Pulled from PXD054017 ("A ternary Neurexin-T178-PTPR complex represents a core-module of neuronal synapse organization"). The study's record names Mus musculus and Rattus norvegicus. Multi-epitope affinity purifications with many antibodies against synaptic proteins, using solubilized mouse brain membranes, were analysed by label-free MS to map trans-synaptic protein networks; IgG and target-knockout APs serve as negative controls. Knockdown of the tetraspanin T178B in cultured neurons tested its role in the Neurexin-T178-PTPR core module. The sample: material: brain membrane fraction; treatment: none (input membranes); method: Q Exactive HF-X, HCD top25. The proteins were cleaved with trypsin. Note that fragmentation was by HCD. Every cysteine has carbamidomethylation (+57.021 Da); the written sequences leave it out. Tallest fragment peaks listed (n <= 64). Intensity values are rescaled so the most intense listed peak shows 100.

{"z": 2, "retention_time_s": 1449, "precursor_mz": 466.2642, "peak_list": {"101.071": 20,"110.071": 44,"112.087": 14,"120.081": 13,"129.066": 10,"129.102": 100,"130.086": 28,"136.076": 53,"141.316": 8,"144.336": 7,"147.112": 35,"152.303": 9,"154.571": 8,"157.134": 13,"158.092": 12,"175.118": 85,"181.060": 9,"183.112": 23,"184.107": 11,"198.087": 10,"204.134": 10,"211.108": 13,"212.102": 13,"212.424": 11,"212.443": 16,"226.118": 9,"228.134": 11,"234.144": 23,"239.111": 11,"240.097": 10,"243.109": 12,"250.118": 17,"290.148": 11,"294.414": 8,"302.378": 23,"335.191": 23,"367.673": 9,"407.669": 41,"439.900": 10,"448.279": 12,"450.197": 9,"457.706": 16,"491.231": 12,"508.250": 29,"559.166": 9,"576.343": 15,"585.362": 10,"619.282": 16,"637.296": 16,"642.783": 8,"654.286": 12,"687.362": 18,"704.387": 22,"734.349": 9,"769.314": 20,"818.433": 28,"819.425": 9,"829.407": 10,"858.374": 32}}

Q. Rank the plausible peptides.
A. LNQQLTSK
Confidence: almost certain, 99%
Other possibilities: none close

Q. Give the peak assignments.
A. 147.11 [y1], 234.14 [y2], 335.19 [y3], 448.28 [y4], 704.39 [y6], 818.43 [y7], 228.13 [b2], 129.10 [y1-H2O], 130.09 [y1-NH3], 687.36 [y6-NH3], 211.11 [b2-NH3], 101.07 [immonium Q], 819.43 [y7 M+1]

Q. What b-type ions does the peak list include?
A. b2.

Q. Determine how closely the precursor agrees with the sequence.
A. The calculated m/z equals 466.2640; accordingly, the error equals +0.4 ppm.

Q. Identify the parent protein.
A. Golgb1 protein (Golgb1, B2RWW2, Mus musculus), residues 2785 to 2792; the same sequence is also encoded elsewhere (other genes: 1).